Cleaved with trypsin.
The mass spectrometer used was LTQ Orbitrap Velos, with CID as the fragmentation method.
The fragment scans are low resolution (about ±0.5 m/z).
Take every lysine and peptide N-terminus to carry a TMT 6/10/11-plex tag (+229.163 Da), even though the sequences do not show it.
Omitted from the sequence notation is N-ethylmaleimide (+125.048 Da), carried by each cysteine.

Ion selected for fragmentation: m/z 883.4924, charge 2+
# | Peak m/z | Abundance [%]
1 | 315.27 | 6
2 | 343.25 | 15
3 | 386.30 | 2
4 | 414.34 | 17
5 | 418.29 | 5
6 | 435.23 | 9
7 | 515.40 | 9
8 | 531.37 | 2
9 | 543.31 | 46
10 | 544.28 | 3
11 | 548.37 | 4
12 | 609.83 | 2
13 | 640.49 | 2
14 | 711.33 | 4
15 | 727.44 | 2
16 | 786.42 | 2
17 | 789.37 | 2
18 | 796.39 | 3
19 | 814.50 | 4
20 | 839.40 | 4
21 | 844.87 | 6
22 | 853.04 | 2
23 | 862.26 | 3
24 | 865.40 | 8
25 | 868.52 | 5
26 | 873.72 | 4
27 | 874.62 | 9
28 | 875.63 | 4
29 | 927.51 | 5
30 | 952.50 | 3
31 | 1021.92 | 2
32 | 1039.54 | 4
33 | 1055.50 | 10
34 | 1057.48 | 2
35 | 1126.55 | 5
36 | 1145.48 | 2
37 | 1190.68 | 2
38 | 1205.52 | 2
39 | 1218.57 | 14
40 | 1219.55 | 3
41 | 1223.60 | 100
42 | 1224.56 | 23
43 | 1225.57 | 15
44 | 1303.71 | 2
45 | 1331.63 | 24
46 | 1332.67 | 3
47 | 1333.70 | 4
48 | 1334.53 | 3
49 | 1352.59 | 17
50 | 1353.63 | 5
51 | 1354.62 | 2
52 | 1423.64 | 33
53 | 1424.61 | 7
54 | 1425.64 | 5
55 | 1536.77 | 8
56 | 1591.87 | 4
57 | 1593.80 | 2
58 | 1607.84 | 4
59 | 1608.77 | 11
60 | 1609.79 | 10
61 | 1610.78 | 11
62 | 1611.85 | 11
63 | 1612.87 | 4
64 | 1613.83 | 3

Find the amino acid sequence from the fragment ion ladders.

Taking the precursor at m/z 883.4924 with its charge of 2+, we get a neutral mass of 1764.970 Da.

y ions: C-terminus first, starting mass water plus a proton (19.018):
y? 435.23: +416.21 = an open gap
y? 548.37: +113.14 = L/I
y? 711.33: +162.96 = Y
y? 839.40: +128.07 = Q
y? 952.50: +113.10 = L/I
y? 1039.54: +87.04 = S
y? 1126.55: +87.01 = S
y? 1223.60: +97.05 = P
y? 1352.59: +128.99 = E
y? 1423.64: +71.05 = A
Remaining mass between the last y ion and MH+: 342.34 = L/I with the terminal +229.16

Stepping through the b ions from the N-terminus, beginning from a proton (1.007):
b1 343.25: +342.24 = L/I with the terminal +229.16
b2 414.34: +71.09 = A
b3 543.31: +128.97 = E
b5 727.44: +184.13 = tentatively A + L/I, or P + S, order unknown
b6 814.50: +87.06 = S
b7 927.51: +113.01 = L/I
b8 1055.50: +127.99 = Q
b9 1218.57: +163.07 = Y
b10 1331.63: +113.06 = L/I
b12 1591.87: +260.24 = tentatively E + M, or F + L/I, or L/I + M(+15.99), or P + Y, order unknown
The whole peptide (MH+ - H2O) lies 156.10 above the last b ion, matching R

Putting the steps together: LAEPSSLQYL{260.24}R. This is not a full sequence. Leu and Ile weigh the same, so both are written L.

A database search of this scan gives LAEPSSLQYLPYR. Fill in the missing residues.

260.24 = PY (calculated 260.116)
Its calculated mass is 1764.961 Da, and the precursor gives 1764.970.

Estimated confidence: 0.99
Assigned peaks: 315.27 a1, 343.25 b1, 386.30 a2, 414.34 b2, 418.29 y3-NH3, 435.23 y3, 515.40 a3, 531.37 y4-NH3, 543.31 b3, 544.28 b3 isotope, 548.37 y4, 711.33 y5, 727.44 b5, 796.39 b6-H2O, 814.50 b6, 839.40 y6, 874.62 prec-H2O(2+), 927.51 b7, 952.50 y7, 1039.54 y8, 1055.50 b8, 1126.55 y9, 1190.68 a9, 1218.57 b9, 1219.55 b9 isotope, 1223.60 y10, 1224.56 y10 isotope, 1303.71 a10, 1331.63 b10, 1332.67 b10 isotope, 1352.59 y11, 1353.63 y11 isotope, 1423.64 y12, 1424.61 y12 isotope, 1591.87 b12